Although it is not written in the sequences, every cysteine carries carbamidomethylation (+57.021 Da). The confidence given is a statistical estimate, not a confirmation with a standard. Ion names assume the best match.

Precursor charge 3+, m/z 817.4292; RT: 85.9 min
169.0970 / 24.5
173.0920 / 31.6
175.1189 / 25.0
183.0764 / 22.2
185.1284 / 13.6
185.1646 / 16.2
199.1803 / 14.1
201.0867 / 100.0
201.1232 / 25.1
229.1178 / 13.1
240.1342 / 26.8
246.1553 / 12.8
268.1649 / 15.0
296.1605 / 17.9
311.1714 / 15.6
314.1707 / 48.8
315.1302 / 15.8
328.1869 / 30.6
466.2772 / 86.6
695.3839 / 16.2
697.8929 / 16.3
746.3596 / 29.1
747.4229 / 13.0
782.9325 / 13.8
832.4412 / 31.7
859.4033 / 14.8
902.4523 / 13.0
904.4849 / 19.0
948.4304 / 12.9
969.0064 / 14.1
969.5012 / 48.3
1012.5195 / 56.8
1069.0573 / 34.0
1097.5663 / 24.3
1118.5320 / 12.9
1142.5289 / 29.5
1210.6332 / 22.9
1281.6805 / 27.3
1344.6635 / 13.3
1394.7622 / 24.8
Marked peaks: 175.1189 [y1], 466.2772 [y4], 695.3839 [y6], 832.4412 [y7], 969.5012 [y8], 1097.5663 [y9], 1210.6332 [y10], 1281.6805 [y11], 1394.7622 [y12], 697.8929 [y12++], 747.4229 [y13++], 782.9325 [y14++], 904.4849 [y16++], 969.0064 [y17++], 1012.5195 [y18++], 1069.0573 [y19++], 201.0867 [b2], 314.1707 [b3], 183.0764 [b2-H2O], 296.1605 [b3-H2O], 173.0920 [a2], 185.1284 [AI internal], 201.1232 [LS internal], 315.1302 [NEA internal]
Candidates, best first:
  EAILSENEAVLALQHHTQPPPR: 99%
PTMs: none | Calculated monoisotopic mass: 2449.2714 Da | Precursor error: -2.3 ppm | Bonds covered: 16 of 21 | Organism: Ruegeria pomeroyi | Precursor neutral mass: 2449.266 Da

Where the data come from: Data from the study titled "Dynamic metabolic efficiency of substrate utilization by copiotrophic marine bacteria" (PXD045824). Organisms in this study: Alteromonas macleodii and Ruegeria pomeroyi DSS-3. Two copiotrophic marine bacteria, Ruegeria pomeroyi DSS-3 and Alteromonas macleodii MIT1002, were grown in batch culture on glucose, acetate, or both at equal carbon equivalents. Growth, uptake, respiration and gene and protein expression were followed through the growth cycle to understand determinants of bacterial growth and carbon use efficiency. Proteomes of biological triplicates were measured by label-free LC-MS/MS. Sample conditions: strain: DSS-3; material: cells; medium: glucose + acetate. Digested with trypsin. Instrument = Orbitrap Fusion.